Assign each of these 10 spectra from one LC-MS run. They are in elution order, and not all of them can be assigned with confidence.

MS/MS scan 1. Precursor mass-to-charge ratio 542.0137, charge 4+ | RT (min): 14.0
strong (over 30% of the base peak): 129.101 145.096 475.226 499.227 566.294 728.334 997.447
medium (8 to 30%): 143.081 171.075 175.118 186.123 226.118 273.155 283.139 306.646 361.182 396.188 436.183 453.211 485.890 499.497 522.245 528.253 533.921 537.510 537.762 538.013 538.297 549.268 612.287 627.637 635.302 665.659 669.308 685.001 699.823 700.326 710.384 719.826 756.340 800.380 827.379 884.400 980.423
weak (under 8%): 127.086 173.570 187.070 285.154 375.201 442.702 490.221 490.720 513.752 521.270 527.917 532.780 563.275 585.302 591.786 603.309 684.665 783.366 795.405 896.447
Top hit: SPVTPSGPPQSFSEEDTFKK
Certainty: 55%
Lower-ranked matches: something else (confidence 45%)
Peak labels: 896.447 (y7) | 129.101 (y1-18) | 375.201 (y6-18^2) | 537.510 (parent-18^4) | 537.762 (parent-17^4) | 538.013 (parent-17^4+i)

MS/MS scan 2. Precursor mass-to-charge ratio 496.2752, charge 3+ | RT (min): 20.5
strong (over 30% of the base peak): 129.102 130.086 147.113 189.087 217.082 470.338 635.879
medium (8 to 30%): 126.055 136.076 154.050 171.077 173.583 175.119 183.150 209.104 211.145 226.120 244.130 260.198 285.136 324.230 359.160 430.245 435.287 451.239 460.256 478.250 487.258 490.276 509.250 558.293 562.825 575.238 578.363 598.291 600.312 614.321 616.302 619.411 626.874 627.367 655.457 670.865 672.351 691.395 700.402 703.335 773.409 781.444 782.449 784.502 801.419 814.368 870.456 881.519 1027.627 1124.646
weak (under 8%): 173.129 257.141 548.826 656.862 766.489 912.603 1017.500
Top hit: no confident match

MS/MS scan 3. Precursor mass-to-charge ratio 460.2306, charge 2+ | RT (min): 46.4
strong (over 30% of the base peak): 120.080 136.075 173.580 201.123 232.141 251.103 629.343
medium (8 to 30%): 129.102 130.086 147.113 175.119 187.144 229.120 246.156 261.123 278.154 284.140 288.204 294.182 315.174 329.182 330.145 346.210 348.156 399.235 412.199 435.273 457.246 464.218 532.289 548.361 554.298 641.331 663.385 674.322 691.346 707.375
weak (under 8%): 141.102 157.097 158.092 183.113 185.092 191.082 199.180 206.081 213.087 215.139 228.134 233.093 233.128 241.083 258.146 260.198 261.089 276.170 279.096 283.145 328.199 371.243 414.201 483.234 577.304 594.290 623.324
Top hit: DLNLGEMK
Certainty: 85%
Lower-ranked matches: something else (confidence 15%)
Protein: Programmed cell death protein 4 (Pdcd4, Q61823); Species: Mus musculus
Peak labels: 147.113 (y1) | 278.154 (y2) | 464.218 (y4) | 577.304 (y5) | 691.346 (y6) | 229.120 (b2) | 129.102 (y1-18) | 130.086 (y1-17) | 674.322 (y6-17) | 201.123 (a2)

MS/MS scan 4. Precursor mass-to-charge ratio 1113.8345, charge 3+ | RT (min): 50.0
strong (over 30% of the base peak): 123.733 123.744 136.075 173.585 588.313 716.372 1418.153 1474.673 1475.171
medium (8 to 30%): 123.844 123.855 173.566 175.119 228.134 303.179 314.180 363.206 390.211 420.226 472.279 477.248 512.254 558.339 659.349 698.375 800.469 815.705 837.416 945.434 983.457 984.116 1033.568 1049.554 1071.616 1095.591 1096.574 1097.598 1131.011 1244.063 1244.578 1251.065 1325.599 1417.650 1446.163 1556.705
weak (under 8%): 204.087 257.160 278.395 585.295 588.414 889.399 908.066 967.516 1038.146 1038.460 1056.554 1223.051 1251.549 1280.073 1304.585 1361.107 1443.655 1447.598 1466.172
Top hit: unidentified

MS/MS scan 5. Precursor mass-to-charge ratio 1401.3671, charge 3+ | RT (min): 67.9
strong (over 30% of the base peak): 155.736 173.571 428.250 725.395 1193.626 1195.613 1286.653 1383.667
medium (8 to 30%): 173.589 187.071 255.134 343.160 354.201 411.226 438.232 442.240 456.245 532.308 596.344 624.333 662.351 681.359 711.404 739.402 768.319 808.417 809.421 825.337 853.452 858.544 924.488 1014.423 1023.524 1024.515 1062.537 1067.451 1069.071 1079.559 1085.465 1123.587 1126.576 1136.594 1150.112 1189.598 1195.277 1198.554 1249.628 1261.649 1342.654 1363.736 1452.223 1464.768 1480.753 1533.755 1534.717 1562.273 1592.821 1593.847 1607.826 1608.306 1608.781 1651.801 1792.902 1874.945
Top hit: none found

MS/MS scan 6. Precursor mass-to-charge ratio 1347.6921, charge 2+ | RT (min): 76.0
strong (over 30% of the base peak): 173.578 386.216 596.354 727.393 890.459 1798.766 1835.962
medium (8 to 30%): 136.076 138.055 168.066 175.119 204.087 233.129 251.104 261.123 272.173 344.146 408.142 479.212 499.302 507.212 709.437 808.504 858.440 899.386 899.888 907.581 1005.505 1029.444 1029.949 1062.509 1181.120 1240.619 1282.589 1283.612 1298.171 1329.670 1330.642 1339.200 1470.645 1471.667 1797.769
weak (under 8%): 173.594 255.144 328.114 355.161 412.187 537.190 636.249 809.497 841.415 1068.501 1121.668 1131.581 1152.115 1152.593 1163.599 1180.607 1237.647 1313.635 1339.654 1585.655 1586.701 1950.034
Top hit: unassigned
Part of the spectrum fits: VEDYEPYPDDGMGYGDYPMLPNR [z=2] - 175.119 (y1) | 344.146 (b3) | 386.216 (y3) | 499.302 (y4) | 507.212 (b4) | 636.249 (b5) | 727.393 (y6) | 890.459 (y7) | 1062.509 (y9) | 1282.589 (y11) | 1470.645 (y13) | 1797.769 (y16)

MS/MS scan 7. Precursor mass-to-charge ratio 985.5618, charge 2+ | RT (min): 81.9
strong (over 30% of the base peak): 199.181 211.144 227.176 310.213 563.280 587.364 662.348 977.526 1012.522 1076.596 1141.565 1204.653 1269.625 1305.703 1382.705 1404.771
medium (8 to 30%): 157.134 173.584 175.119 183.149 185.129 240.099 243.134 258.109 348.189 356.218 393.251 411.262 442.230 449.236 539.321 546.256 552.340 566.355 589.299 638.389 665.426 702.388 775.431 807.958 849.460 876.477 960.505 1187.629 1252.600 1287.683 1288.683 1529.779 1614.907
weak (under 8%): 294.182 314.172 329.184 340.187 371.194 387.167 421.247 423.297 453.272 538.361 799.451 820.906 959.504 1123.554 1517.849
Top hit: LLEPLVTQVTTLVNTNSK
Certainty: 90%
Lower-ranked matches: LLEPLVTQVTTLVNTSNK (confidence 5%)
More than one sequence is compatible with the scan.
Protein: Catenin alpha-1 (Ctnna1, P26231); Species: Mus musculus
Peak labels under the best match: 348.189 (y3) | 449.236 (y4) | 563.280 (y5) | 662.348 (y6) | 775.431 (y7) | 876.477 (y8) | 977.526 (y9) | 1076.596 (y10) | 1204.653 (y11) | 1305.703 (y12) | 1404.771 (y13) | 1517.849 (y14) | 1614.907 (y15) | 807.958 (y15^2) | 227.176 (b2) | 356.218 (b3) | 453.272 (b4) | 566.355 (b5) | 665.426 (b6) | 546.256 (y5-17) | 960.505 (y9-17) | 1187.629 (y11-17) | 1287.683 (y12-18) | 1288.683 (y12-17) | 799.451 (y15-17^2) | 199.181 (a2) | 538.361 (a5) | 183.149 (int. PL-28) | 211.144 (int. PL) | 243.134 (int. LE) | 310.213 (int. PLV) | 329.184 (int. VTQ) | 340.187 (int. LEP) | 411.262 (int. PLVT) | 539.321 (int. PLVTQ) | 638.389 (int. PLVTQV)
Likely co-fragmented peptide: ALEQFLQEYFDGNLKR [z=2] - 175.119 (y1) | 185.129 (b2) | 314.172 (b3) | 442.230 (b4) | 587.364 (y5) | 589.299 (b5) | 702.388 (y6) | 849.460 (y7) | 1012.522 (y8) | 1141.565 (y9) | 1269.625 (b10) | 1382.705 (y11) | 1529.779 (y12)

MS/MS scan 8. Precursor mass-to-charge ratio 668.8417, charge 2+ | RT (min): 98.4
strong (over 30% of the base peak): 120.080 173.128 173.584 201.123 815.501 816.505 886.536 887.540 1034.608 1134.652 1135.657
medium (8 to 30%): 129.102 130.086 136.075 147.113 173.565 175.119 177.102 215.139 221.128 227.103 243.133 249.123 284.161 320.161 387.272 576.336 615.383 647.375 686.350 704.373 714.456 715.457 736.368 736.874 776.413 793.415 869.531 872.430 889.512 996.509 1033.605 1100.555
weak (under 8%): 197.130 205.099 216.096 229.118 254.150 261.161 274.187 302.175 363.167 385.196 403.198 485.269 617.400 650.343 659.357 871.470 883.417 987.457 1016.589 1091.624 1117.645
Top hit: unknown
Part of the spectrum fits: TVTFATVIDIVR [z=2] - 175.119 (y1) | 201.123 (b2) | 274.187 (y2) | 387.272 (y3) | 615.383 (y5) | 714.456 (y6) | 815.501 (y7) | 886.536 (y8) | 1033.605 (y9) | 1134.652 (y10)

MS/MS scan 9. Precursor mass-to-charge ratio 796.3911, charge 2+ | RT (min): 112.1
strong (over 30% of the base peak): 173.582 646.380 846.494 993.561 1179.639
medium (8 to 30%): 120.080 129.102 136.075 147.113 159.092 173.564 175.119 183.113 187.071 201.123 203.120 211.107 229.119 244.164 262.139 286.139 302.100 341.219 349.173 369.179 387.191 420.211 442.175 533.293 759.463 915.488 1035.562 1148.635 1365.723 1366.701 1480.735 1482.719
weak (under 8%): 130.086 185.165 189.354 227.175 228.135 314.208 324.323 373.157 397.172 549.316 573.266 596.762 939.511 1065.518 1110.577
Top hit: VEGPEEIRWFSDK
Certainty: 70%
Lower-ranked matches: something else (confidence 30%)
Peak labels: 147.113 (y1) | 262.139 (y2) | 349.173 (y3) | 229.119 (b2) | 286.139 (b3) | 129.102 (y1-18) | 130.086 (y1-17) | 211.107 (b2-18) | 201.123 (a2) | 120.080 (immonium F) | 159.092 (immonium W)
Likely co-fragmented peptide: INGEWFSILLASDK [z=2] - 228.135 (b2) | 420.211 (y4) | 533.293 (y5) | 646.380 (y6) | 759.463 (y7) | 846.494 (y8) | 993.561 (y9) | 1179.639 (y10)

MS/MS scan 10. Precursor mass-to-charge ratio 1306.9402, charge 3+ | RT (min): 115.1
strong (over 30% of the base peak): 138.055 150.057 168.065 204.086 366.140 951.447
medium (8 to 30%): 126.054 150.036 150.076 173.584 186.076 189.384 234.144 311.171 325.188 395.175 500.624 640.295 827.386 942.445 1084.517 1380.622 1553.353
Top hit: unknown

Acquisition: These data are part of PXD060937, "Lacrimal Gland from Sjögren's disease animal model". The sample comes from Mus musculus. Sample details: material: lacrimal gland; strain: BALB/c; health: healthy control; time: 38 weeks of age; extract: urea lysate, S-Trap tryptic digest. Proteolytic enzyme: trypsin. How were the spectra acquired? On Orbitrap Fusion ETD, using HCD.